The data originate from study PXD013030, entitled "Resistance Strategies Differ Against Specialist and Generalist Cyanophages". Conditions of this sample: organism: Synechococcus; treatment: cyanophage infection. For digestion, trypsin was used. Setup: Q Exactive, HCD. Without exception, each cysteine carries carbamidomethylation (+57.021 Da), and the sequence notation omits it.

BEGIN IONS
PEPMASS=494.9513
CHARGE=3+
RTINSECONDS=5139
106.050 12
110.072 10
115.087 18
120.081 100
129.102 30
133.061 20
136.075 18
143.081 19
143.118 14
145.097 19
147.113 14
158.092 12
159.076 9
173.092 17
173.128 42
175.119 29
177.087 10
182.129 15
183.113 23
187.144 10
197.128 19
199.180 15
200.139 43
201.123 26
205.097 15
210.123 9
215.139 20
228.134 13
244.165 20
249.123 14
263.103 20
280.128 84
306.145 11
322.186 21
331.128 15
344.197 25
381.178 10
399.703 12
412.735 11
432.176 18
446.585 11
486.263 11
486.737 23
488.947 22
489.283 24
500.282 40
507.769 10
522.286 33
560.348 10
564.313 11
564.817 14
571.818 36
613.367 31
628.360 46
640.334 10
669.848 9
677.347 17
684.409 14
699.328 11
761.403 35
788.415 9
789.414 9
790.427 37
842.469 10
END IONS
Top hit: QVLVDRPDLSGRK
Probability correct: 90%
Mods: none; Formula: C63H111N21O20; Calculated mass: 1481.8314 Da; Share of listed intensity explained: 21%; Backbone bonds with an ion: 5 of 12; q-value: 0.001; Order not fixed by the main ion series: Q1-V2, D5-D8, L9-R12
Peaks accounted for: y_1-H2O at 129.102, y_1 at 147.113, a_2 at 200.139, b_2-H2O at 210.123, b_2 at 228.134, prec-H2O³⁺ at 488.947, prec-H2O³⁺ M+1 at 489.283, y_9²⁺ at 522.286, y_5 at 560.348, y_10²⁺ at 571.818, y_11²⁺ at 628.360